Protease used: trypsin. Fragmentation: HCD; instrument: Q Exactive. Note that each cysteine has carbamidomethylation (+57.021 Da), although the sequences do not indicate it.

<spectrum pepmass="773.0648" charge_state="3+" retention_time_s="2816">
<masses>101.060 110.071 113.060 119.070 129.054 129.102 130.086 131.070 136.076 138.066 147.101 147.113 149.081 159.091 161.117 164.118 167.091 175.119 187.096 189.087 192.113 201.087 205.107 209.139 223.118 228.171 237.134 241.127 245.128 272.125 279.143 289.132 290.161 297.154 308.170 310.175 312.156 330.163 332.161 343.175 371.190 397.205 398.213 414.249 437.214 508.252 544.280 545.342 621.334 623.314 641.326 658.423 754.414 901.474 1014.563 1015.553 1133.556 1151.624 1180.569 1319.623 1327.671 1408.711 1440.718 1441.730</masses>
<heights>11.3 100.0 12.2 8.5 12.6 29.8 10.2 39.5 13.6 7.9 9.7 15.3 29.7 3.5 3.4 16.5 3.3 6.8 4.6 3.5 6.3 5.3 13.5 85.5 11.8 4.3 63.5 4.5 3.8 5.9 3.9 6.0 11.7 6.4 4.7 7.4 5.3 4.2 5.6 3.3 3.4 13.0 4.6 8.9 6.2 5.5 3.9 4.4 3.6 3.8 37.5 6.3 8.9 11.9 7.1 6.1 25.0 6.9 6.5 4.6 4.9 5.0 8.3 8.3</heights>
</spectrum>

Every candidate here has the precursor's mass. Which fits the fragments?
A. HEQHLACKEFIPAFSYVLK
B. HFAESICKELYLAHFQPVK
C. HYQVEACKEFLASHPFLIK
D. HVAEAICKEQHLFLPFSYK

D, sequence HVAEAICKEQHLFLPFSYK.

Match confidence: 0.99
Annotated peaks: 110.071: imm. H, 209.139: a2, 237.134: b2, 641.326: y5, 129.102: y1-H2O, 147.113: y1, 136.076: imm. Y, 397.205: y3, 901.474: y7, 290.161: b3-H2O, 130.086: y1-NH3, 754.414: y6, 119.070: b2²⁺, 310.175: y2, 1014.563: y8, 1151.624: y9, 437.214: b4, 289.132: int(CK), 272.125: int(AEA), 332.161: int(PFS), 508.252: b5, 201.087: int(AE), 1408.711: y11, 308.170: b3, 544.280: y4, 623.314: y5-H2O, 245.128: int(PF), 621.334: b6, 371.190: int(VAEA)